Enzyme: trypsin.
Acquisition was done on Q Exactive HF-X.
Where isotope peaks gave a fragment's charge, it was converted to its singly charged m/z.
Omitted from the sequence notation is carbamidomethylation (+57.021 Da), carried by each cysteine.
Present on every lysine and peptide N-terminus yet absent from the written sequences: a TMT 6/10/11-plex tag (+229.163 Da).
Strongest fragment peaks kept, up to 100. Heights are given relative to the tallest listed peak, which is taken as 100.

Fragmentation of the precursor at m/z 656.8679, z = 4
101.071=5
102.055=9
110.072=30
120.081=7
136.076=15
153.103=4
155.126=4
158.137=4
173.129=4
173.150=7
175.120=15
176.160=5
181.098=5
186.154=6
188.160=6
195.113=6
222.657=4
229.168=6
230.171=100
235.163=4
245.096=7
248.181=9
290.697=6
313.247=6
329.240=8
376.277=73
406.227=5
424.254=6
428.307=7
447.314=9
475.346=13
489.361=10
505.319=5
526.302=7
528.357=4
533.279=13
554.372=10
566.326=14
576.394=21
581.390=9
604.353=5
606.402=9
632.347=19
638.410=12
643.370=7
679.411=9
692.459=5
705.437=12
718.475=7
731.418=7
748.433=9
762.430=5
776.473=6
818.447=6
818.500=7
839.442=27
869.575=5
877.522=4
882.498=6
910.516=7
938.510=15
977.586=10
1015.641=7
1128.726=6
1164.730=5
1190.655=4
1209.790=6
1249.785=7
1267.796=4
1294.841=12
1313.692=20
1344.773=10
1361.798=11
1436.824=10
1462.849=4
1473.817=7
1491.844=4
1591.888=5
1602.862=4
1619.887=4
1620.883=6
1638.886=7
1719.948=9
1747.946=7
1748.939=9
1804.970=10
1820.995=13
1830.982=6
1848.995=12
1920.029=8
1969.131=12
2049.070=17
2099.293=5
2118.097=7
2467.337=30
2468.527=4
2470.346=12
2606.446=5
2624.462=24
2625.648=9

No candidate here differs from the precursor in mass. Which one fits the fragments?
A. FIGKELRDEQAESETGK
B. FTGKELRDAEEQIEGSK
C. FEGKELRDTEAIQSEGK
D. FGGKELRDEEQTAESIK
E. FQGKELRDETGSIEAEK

D.

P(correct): 99%
Ions assigned: {"Imm-Q": 101.071, "Imm-E": 102.055, "Imm-F": 120.081, "whole tag": 230.171, "y1": 376.277, "y2": 489.361, "y3": 576.394, "y4": 705.437, "y5": 776.473, "y6": 877.522, "b5": 977.586, "b8-NH3": 1344.773, "b8": 1361.798, "b9-NH3": 1473.817, "a10": 1591.888, "b10-NH3": 1602.862, "b10": 1619.887, "b10+i": 1620.883, "a11": 1719.948, "b11": 1747.946, "b11+i": 1748.939, "a12": 1820.995, "b12-H2O": 1830.982, "b12": 1848.995, "b13": 1920.029, "b14": 2049.070, "b15-H2O": 2118.097, "p": 2624.462}